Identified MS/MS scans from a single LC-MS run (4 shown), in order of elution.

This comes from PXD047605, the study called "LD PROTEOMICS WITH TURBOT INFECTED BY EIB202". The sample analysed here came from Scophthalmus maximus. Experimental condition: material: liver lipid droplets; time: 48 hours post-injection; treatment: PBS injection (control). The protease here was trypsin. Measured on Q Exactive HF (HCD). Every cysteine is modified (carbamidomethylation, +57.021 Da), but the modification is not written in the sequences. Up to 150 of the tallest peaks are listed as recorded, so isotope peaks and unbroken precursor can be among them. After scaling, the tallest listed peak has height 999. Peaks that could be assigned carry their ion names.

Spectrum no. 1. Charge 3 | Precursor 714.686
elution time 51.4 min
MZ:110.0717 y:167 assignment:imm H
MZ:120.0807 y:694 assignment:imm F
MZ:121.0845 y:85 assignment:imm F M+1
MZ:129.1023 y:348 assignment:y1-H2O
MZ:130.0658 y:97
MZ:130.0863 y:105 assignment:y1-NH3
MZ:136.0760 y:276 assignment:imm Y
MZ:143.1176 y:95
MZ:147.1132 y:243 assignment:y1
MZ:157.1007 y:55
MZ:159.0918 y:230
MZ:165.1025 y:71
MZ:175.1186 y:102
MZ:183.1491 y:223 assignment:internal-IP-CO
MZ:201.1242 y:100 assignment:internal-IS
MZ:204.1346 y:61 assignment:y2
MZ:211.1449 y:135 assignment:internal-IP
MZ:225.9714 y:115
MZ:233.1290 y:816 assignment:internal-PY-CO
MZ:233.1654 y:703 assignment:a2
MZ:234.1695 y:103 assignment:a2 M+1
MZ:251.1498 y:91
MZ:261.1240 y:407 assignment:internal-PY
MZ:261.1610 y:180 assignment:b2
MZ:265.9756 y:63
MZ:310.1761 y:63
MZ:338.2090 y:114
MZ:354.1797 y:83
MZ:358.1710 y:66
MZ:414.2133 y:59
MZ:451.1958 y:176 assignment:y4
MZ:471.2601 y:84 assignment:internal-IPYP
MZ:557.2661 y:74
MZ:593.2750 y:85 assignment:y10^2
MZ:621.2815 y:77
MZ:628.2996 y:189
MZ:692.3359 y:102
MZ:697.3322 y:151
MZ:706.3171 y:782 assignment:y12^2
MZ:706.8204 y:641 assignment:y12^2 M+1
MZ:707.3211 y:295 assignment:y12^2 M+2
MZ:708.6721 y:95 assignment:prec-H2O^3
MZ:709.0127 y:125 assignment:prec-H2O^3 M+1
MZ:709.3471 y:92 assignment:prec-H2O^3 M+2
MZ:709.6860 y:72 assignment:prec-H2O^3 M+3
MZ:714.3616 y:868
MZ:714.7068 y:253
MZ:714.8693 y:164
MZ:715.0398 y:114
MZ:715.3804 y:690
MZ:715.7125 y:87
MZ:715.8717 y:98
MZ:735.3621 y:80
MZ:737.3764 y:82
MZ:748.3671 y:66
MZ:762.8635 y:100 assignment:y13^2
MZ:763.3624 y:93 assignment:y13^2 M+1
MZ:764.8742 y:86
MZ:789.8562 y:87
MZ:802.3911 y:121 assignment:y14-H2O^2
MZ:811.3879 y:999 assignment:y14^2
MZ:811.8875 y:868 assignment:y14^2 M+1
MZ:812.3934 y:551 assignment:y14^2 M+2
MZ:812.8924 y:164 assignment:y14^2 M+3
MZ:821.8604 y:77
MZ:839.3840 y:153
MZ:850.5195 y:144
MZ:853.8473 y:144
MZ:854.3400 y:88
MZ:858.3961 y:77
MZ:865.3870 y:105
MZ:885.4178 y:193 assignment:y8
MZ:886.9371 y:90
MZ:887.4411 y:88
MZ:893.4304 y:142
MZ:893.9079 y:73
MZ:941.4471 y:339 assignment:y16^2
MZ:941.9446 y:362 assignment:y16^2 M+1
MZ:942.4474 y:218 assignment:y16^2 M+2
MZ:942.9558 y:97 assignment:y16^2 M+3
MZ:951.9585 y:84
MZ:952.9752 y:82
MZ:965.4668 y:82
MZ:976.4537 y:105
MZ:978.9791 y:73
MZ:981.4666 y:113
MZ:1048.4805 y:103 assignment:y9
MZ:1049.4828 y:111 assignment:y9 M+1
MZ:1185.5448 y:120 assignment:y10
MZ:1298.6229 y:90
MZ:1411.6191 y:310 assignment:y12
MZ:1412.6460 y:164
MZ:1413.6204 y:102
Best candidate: FIPYPLPEHYTYGISCGK (confident)
PTMs: only the fixed ones
Monoisotopic mass: 2141.0292 Da

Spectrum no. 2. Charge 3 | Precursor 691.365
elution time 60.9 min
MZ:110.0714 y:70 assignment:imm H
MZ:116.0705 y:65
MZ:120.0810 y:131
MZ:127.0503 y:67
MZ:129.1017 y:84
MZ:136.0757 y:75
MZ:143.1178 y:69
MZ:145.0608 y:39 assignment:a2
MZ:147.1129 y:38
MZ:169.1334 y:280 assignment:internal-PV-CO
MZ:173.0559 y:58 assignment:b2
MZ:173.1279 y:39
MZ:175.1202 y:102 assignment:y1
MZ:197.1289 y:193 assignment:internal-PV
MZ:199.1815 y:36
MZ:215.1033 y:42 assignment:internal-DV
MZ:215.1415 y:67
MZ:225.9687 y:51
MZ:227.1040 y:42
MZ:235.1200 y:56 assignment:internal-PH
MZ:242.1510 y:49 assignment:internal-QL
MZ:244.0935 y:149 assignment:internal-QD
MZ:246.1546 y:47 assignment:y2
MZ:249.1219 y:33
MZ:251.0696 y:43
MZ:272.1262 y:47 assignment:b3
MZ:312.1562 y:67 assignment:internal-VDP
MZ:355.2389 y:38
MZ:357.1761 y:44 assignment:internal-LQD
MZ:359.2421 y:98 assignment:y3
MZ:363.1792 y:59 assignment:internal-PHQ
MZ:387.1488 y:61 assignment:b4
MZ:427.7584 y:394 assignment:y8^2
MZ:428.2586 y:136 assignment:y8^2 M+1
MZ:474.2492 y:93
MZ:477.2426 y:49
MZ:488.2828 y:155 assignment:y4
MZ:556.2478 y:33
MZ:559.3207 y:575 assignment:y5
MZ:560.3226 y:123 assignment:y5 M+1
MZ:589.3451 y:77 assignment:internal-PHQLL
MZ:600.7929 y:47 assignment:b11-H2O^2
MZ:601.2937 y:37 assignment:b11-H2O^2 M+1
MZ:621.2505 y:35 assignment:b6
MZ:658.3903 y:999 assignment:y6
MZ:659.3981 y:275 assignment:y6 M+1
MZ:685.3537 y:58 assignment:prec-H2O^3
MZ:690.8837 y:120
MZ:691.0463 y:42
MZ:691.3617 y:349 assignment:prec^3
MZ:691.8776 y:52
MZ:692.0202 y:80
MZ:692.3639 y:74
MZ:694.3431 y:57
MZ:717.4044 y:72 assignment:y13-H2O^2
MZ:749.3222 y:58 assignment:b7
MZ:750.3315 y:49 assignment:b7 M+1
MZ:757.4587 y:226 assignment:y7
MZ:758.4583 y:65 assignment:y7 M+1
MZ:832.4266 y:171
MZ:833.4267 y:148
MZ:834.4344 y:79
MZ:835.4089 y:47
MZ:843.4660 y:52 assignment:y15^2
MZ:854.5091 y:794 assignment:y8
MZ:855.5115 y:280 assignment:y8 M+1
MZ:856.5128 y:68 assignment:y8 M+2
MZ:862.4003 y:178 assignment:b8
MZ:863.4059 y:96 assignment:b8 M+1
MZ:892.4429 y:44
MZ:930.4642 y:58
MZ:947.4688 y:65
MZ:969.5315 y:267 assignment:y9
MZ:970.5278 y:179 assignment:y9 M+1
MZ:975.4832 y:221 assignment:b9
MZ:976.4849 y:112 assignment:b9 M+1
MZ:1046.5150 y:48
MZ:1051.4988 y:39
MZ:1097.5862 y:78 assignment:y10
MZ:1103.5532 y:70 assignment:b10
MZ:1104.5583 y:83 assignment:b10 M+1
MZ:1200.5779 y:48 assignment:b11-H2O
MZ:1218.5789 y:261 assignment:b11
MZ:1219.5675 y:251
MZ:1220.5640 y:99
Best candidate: GDVDPHQLLQDPVVAEIAR (confident)
PTMs: none
Monoisotopic mass: 2071.0698 Da

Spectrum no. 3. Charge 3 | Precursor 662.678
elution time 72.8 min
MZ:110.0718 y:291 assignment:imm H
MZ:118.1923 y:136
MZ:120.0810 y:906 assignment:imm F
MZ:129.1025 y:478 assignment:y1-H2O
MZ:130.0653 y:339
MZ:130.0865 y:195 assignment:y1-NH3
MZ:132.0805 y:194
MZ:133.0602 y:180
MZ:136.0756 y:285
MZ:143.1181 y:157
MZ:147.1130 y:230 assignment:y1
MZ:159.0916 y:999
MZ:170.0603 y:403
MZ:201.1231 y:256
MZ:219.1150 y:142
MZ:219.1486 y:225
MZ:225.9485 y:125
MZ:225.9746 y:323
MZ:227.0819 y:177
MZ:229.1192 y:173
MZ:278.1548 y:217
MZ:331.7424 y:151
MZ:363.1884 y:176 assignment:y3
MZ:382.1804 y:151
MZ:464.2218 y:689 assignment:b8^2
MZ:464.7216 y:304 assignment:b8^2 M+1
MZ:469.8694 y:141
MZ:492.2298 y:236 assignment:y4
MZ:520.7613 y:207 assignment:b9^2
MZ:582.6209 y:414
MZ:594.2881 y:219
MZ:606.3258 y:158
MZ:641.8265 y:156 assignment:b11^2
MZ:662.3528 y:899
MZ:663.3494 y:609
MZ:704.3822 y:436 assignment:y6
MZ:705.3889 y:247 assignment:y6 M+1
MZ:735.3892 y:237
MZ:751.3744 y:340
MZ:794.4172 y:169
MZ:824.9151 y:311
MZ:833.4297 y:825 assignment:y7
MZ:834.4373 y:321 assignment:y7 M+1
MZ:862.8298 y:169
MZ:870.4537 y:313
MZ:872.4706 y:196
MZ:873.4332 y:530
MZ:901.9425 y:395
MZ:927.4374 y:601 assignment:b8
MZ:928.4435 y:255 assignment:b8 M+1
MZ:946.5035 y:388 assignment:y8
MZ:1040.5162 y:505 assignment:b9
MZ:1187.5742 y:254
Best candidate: KHANDVFDILEVLESEK (fairly confident)
PTMs: none
Monoisotopic mass: 1985.0106 Da

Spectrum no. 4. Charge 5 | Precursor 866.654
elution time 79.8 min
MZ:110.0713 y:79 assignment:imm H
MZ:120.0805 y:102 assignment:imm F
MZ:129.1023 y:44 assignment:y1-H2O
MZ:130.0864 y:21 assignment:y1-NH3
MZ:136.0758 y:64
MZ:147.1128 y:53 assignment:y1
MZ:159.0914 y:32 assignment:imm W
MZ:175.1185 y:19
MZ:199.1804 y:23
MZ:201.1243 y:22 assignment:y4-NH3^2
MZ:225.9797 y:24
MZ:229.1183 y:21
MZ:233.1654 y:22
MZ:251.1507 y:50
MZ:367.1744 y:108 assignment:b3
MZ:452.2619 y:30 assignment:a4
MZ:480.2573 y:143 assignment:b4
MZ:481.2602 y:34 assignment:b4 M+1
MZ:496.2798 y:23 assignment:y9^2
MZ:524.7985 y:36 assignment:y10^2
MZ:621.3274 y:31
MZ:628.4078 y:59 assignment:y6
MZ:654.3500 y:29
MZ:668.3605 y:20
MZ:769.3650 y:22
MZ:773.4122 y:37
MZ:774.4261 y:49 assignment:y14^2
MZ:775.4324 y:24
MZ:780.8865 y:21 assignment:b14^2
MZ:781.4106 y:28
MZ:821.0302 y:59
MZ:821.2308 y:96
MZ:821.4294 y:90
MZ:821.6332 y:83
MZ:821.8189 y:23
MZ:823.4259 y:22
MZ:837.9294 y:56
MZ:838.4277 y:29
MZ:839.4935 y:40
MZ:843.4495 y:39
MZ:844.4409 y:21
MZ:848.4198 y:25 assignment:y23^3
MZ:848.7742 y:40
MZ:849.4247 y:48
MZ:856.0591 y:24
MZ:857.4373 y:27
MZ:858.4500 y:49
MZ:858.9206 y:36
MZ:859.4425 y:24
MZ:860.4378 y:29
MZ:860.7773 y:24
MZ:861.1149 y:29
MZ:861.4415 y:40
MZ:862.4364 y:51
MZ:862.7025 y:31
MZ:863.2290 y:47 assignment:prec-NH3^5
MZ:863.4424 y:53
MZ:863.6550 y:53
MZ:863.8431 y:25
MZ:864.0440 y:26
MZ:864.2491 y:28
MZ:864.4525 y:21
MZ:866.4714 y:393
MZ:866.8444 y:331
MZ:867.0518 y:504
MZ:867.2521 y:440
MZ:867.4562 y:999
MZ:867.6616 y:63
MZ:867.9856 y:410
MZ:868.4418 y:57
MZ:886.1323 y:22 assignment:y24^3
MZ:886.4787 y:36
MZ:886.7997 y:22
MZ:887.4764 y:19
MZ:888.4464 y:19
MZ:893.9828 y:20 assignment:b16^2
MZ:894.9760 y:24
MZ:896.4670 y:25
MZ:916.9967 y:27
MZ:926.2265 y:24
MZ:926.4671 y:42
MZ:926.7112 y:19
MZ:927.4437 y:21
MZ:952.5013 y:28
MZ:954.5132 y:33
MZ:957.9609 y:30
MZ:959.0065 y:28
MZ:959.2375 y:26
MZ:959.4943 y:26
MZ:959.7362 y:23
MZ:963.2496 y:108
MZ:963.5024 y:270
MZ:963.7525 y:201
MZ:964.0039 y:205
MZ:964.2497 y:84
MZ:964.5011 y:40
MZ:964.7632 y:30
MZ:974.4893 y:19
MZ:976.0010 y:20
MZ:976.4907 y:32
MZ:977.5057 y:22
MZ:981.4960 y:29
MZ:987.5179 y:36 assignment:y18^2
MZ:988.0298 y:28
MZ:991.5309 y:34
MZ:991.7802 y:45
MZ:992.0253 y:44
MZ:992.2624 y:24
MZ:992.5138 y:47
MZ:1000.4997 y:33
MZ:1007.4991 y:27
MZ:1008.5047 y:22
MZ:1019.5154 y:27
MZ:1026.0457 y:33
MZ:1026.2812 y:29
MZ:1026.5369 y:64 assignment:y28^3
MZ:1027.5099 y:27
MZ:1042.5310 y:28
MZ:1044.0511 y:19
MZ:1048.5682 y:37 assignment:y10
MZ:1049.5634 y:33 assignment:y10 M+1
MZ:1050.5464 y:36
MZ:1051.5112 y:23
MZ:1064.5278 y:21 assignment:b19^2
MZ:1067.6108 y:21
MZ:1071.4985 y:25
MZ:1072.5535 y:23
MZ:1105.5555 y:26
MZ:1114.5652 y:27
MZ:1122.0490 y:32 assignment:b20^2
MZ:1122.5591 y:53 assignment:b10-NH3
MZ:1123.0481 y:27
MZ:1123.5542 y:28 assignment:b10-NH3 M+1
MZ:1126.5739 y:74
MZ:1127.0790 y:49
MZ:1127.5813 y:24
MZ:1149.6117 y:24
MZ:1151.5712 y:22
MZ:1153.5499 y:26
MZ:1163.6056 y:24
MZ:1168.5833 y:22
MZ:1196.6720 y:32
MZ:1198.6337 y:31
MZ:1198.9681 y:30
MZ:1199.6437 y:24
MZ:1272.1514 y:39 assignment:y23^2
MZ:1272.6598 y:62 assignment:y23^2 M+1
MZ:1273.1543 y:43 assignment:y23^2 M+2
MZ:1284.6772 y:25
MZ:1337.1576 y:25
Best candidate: TQHLPCFAALLGNHILPDEDLAAFHWSLLGPEHPLASLK (fairly confident)
PTMs: only the fixed ones
Monoisotopic mass: 4328.2205 Da